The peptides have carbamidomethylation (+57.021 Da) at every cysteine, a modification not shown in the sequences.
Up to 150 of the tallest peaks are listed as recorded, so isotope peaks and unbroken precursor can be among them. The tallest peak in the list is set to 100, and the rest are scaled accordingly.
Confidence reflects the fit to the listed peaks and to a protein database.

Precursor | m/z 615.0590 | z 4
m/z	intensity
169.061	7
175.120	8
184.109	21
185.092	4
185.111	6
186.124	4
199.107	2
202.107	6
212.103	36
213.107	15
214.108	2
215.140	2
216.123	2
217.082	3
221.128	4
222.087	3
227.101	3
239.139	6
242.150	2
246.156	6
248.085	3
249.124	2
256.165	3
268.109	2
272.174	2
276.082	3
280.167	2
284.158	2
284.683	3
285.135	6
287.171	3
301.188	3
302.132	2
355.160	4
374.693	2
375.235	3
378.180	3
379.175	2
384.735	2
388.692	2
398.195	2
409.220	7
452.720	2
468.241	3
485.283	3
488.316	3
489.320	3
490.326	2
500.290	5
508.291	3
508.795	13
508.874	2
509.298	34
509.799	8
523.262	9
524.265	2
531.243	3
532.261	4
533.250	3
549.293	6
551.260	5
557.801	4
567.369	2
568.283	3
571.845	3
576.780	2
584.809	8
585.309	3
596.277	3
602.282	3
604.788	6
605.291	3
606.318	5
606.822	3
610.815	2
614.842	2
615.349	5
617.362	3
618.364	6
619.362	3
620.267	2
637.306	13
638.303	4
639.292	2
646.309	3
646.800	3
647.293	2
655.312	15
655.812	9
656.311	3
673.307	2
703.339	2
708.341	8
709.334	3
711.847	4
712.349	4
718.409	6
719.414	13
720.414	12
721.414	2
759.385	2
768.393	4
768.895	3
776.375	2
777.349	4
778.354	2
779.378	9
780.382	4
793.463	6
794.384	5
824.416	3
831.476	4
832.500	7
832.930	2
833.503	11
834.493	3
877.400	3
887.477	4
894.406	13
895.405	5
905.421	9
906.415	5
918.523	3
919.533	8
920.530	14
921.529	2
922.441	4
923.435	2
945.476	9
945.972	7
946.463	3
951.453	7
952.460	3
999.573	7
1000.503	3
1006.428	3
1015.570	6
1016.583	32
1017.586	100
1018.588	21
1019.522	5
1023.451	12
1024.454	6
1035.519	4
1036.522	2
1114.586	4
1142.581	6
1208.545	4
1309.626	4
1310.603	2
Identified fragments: 175.12 is y1+, 246.16 is y2+, 409.22 is y3+, 523.26 is y4+, 637.31 is y5+, 708.34 is y6+, 779.38 is y7+, 894.41 is y8+, 1023.45 is y9+, 604.79 is y11++, 1309.63 is y12+, 655.31 is y12++, 711.85 is y13++, 768.39 is y14++, 945.48 is y17++, 284.16 is b2+, 568.28 is b4+, 794.38 is b6+, 922.44 is b7+, 1035.52 is b8+, 1006.43 is y9-NH3+, 596.28 is y11-NH3++, 646.31 is y12-H2O++, 646.80 is y12-NH3++, 703.34 is y13-NH3++, 759.39 is y14-H2O++, 551.26 is b4-NH3+, 776.38 is b6-H2O+, 777.35 is b6-NH3+, 388.69 is b6-H2O++, 905.42 is b7-NH3+, 452.72 is b7-H2O++, 256.17 is a2+, 287.17 is internal TGK, 355.16 is internal PEQ, 524.27 is y4+ M+1, 605.29 is y11++ M+1, 655.81 is y12++ M+1, 656.31 is y12++ M+2, 712.35 is y13++ M+1, 768.90 is y14++ M+1, 778.35 is b6-NH3+ M+1, 780.38 is y7+ M+1, 895.41 is y8+ M+1, 945.97 is y17++ M+1, 1024.45 is y9+ M+1, 1036.52 is b8+ M+1
Sequence: (ac)-QLFHPEQLITGKEDAANNYAR
Probability correct: 0.80
Measured neutral mass: 2456.207 Da

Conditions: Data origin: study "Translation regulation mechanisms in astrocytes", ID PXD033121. Organism of origin: Mus musculus. The sample was digested using trypsin. The instrument was Q Exactive HF, and the fragmentation method was HCD.